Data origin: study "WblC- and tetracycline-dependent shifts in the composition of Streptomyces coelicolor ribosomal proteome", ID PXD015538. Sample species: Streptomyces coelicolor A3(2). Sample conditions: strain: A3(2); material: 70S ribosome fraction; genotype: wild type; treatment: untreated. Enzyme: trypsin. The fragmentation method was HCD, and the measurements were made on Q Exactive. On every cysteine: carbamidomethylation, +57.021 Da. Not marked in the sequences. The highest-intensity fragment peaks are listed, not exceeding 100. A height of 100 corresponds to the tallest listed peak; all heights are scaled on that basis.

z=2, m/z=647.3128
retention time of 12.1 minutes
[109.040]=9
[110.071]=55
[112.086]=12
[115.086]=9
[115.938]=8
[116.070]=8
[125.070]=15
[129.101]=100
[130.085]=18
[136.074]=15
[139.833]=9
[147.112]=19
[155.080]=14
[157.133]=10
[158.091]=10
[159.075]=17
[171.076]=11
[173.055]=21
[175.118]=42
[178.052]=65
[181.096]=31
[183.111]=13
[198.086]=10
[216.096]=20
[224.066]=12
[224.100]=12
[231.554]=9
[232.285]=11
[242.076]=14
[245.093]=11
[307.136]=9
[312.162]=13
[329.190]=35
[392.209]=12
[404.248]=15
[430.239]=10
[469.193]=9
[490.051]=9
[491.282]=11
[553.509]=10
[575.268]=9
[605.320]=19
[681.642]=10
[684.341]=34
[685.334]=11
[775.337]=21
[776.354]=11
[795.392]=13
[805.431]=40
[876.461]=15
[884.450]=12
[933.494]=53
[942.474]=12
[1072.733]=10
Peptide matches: {"DGSTGASINSTGVK": "almost certain"}
Mods: none | Formula: C51H88N16O23 | Monoisotopic mass: 1292.6208 Da | Explained intensity: 35% | From protein: Lipoprotein (SCO3194, Q9KYV1) | Position in protein: 60-73 | Taxon: Streptomyces coelicolor | Neutral mass: 1292.611 Da
Ions assigned: y(1) +K = 147.112 | y(4) +TGV = 404.248 | y(5) +S = 491.282 | y(6) +N = 605.320 | y(8) +SI = 805.431 | y(9) +A = 876.461 | y(10) +G = 933.494 | b(2) +DG = 173.055 | y(1)-H2O = 129.101 | y(1)-NH3 = 130.085 | b(3)-H2O = 242.076 | int(GAS-H2O) = 198.086 | int(GAS) = 216.096